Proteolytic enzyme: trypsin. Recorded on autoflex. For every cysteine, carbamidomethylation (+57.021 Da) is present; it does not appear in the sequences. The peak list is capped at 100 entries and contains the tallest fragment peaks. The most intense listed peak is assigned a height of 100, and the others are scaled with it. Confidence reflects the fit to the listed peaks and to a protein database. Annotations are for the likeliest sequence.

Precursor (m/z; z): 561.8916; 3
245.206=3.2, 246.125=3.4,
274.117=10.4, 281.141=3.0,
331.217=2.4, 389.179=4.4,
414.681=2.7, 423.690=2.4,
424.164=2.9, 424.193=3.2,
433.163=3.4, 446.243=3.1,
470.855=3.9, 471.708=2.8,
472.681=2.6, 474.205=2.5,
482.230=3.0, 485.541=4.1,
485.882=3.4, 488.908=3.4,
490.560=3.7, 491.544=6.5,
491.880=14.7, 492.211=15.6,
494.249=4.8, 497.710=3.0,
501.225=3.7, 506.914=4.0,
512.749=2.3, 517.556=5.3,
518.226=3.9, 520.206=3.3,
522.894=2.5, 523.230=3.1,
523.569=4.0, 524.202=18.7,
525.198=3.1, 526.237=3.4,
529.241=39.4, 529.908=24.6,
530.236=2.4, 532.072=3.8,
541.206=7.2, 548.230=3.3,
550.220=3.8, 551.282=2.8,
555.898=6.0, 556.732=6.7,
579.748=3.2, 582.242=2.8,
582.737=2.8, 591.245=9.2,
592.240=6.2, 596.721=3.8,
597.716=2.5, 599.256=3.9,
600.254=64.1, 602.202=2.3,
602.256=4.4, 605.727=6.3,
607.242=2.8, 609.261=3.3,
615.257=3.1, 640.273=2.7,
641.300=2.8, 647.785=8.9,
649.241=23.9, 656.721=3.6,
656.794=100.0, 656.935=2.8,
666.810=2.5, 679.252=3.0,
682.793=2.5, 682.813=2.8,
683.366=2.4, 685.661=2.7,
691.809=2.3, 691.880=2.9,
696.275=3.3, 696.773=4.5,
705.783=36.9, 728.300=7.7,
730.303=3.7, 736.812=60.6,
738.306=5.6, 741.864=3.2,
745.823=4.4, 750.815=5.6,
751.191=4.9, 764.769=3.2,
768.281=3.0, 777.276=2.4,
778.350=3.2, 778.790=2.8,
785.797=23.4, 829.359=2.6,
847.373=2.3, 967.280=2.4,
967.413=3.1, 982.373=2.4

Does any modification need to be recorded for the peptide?
Yes, the peptide is modified: phosphorylation on S7.

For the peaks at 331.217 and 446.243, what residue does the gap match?
The gap comes to 115.026. The residue that fits is aspartate (D), residue mass 115.027.

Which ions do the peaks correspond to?
331.217 = y_2, 446.243 = y_3, 281.141 = y_4(2+), 389.179 = y_6(2+), 472.681 = y_7(2+), 541.206 = y_8(2+), 605.727 = y_9(2+), 649.241 = y_10(2+), 433.163 = y_10(3+), 705.783 = y_11(2+), 470.855 = y_11(3+), 785.797 = y_12(2+), 524.202 = y_12(3+), 274.117 = b_2, 423.690 = y_7-H3PO4(2+), 492.211 = y_8-H3PO4(2+), 556.732 = y_9-H3PO4(2+), 596.721 = y_9-H2O(2+), 600.254 = y_10-H3PO4(2+), 656.794 = y_11-H3PO4(2+), 696.773 = y_11-H2O(2+), 736.812 = y_12-H3PO4(2+), 777.276 = y_12-NH3(2+), 246.125 = a_2, 529.241 = precursor-H3PO4(3+), 555.898 = precursor-H2O(3+)

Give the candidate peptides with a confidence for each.
LCLSEHS[Phospho]SEDDRR
Confidence: 90%
Also possible: LCLSEHSS[Phospho]EDDRR (10%)
These differ only in where the modification sits.